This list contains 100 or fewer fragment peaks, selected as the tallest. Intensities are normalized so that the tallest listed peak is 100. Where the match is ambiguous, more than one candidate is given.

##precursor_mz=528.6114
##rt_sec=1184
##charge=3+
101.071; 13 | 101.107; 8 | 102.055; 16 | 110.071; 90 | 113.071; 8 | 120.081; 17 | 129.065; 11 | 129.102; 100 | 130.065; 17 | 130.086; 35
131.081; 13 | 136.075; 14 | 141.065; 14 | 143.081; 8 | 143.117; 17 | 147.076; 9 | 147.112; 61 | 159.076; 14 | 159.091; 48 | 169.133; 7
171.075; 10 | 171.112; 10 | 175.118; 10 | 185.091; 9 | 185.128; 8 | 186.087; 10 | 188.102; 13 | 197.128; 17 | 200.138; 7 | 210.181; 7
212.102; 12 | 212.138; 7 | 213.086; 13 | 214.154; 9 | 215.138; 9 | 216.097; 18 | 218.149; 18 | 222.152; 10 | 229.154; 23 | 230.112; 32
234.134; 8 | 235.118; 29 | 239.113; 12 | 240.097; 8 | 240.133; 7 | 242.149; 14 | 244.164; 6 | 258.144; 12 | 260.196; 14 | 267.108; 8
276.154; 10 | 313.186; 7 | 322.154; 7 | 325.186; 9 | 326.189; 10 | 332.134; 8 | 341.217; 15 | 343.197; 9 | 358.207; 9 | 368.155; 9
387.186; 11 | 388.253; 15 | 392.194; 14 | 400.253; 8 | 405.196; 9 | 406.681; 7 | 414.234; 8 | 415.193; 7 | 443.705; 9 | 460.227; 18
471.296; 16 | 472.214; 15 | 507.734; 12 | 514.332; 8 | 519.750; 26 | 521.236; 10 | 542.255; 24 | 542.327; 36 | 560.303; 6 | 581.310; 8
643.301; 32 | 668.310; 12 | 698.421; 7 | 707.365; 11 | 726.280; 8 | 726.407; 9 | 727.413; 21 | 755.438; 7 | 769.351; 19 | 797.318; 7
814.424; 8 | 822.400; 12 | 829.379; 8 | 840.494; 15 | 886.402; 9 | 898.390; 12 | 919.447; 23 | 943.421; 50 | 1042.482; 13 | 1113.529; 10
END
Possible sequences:
1. KTQIAVGGWTHEEK, 99%
Molecular formula: C70H110N20O22
Theoretical neutral mass: 1582.8104 Da
Precursor mass error: +1.3 ppm
Intensity explained: 49%
Bonds covered: 11 of 13
Peptide ends: one end was not made by the enzyme
Order not shown by the fragments: K1-Q3
Fragment annotation: y1-H2O at 129.102, Imm-H at 110.071, y1 at 147.112, y8 at 943.421, Imm-W at 159.091, b5 at 542.327, y1-NH3 at 130.086, y5 at 643.301, y4 at 542.255, b4 at 471.296, Imm-E at 102.055, y8^2+ at 472.214, int(IAVG) at 341.217, y9 at 1042.482, Imm-Q at 101.071, y2-H2O at 258.144, y3-H2O at 387.186, y2 at 276.154, y10 at 1113.529, y3 at 405.196, y7 at 886.402, y7^2+ at 443.705, b3 at 358.207, int(TQI-H2O) at 325.186, int(TQI) at 343.197, int(THE) at 368.155, a1 at 101.107, y6 at 829.379, a5 at 514.332, b11-H2O^2+ at 581.310, int(TQIA) at 414.234, b2-H2O at 212.138, y5^2+ at 322.154, int(QIA) at 313.186, y6-NH3^2+ at 406.681, b8 at 755.438, y6^2+ at 415.193, b7 at 698.421

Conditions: Taxonomy: Actinia fragacea. The sample: extract: SDT buffer protein extract, trypsin digest. Peptides were generated by digestion with trypsin. Instrument for these spectra: Q Exactive HF.